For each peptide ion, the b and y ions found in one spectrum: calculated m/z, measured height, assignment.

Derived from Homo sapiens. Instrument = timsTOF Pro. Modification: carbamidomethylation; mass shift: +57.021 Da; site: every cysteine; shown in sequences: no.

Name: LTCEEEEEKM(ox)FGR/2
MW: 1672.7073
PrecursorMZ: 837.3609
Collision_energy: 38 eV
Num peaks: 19
232.140 56 y2
375.170 55 b3
379.209 90 y3
504.212 17 b4
526.244 100 y4
633.255 59 b5
654.339 92 y5
762.297 15 b6
783.382 69 y6
891.340 27 b7
912.424 56 y7
1020.383 33 b8
1041.467 52 y8
1148.478 22 b9
1170.510 48 y9
1299.552 26 y10
1459.583 38 y11
1499.603 36 b12
1560.630 22 y12

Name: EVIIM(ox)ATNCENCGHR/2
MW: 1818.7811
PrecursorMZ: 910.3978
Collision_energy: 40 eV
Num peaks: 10
312.178 77 y2
342.202 88 b3
369.199 100 y3
455.286 59 b4
772.315 69 y6
774.407 70 b7
1046.389 60 y8
1147.437 15 y9
1218.474 55 y10
1365.509 12 y11

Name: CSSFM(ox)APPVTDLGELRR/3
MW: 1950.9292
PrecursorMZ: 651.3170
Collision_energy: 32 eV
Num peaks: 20
248.070 22 b2
335.102 39 b3
372.230 36 y6++
444.304 17 y3
480.267 26 y8++
482.170 30 b4
573.347 20 y4
578.328 19 y10++
626.854 100 y11++
629.206 29 b5
630.368 14 y5
662.373 49 y12++
700.243 21 b6
735.890 14 y13++
743.452 11 y6
809.424 30 y14++
852.941 17 y15++
896.457 23 y16++
959.527 6 y8
1155.648 7 y10

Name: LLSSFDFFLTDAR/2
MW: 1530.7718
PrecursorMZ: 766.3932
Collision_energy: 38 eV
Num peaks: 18
227.175 21 b2
246.156 55 y2
314.207 35 b3
361.183 33 y3
401.239 15 b4
462.231 61 y4
548.308 18 b5
575.315 100 y5
663.335 18 b6
722.383 77 y6
810.403 5 b7
869.452 58 y7
957.472 20 b8
984.479 52 y8
1131.547 34 y9
1218.579 37 y10
1305.611 67 y11
1418.695 10 y12

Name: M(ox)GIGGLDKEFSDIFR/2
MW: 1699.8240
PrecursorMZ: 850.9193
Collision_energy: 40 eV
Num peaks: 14
318.148 80 b3
432.191 38 b5
435.271 90 y3
545.275 72 b6
550.298 43 y4
637.330 47 y5
660.302 100 b7
784.399 45 y6
788.397 45 b8
917.440 22 b9
1041.536 35 y8
1064.508 21 b10
1156.563 33 y9
1383.690 11 y12

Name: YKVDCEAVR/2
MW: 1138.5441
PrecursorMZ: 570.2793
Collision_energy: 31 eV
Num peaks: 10
292.166 14 b2
345.224 18 y3
391.234 41 b3
474.267 31 y4
506.261 17 b4
634.298 37 y5
666.292 15 b5
749.325 35 y6
848.393 100 y7
976.488 9 y8

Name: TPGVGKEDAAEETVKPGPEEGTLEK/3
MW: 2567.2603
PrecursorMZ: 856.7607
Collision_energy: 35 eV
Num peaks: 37
256.129 7 b3
355.198 6 b4
490.287 3 y4
528.254 9 b11++
540.314 3 b6
547.309 3 y5
592.775 5 b12++
592.812 14 y11++
642.346 7 y12++
643.299 9 b13++
669.357 5 b7
676.351 5 y6
692.833 5 b14++
692.870 8 y13++
756.881 5 b15++
757.391 9 y14++
784.384 1 b8
805.407 11 b16++
833.918 7 b17++
855.421 7 b9
857.431 100 y16++
902.447 1 y8
926.458 1 b10
946.965 9 b19++
959.468 8 y9
1011.487 4 b20++
1014.984 7 y19++
1055.500 5 b11
1056.521 9 y10
1090.521 6 b22++
1107.542 3 y21++
1147.063 7 b23++
1157.076 4 y22++
1184.616 3 y11
1211.585 5 b24++
1285.591 6 b13
1384.659 5 b14

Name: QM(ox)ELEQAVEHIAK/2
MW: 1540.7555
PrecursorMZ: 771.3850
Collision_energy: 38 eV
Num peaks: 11
276.101 100 b2
331.234 81 y3
405.144 49 b3
468.293 88 y4
518.228 54 b4
597.336 33 y5
647.271 64 b5
696.404 35 y6
767.441 28 y7
895.500 57 y8
1137.626 25 y10

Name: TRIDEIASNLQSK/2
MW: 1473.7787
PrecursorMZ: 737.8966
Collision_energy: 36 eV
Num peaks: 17
234.145 56 y2
362.203 27 y3
475.287 76 y4
486.267 73 b4
615.310 69 b5
676.362 60 y6
728.394 58 b6
747.400 59 y7
799.431 54 b7
860.484 95 y8
886.463 11 b8
989.526 33 y9
1000.506 86 b9
1104.553 35 y10
1113.590 76 b10
1241.648 100 b11
1328.680 41 b12

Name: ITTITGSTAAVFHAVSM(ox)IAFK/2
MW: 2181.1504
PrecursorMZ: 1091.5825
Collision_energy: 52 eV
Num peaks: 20
294.181 63 y2
316.187 64 b3
365.218 100 y3
429.271 47 b4
478.302 61 y4
530.318 68 b5
587.340 16 b6
625.338 88 y5
712.370 59 y6
811.438 84 y7
846.457 70 b9
882.475 66 y8
917.494 57 b10
1016.562 13 b11
1019.534 79 y9
1163.631 37 b12
1166.603 26 y10
1265.671 97 y11
1300.690 28 b13
1336.708 58 y12

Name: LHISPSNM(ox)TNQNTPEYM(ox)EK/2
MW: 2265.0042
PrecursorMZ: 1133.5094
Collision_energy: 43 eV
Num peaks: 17
251.150 66 b2
364.234 100 b3
423.191 11 y3
451.266 96 b4
586.254 68 y4
635.351 10 b6
715.297 33 y5
749.394 12 b7
812.349 11 y6
913.397 36 y7
997.477 47 b9
1027.440 22 y8
1111.520 55 b10
1239.579 24 b11
1353.622 10 b12
1454.669 10 b13
1680.765 24 b15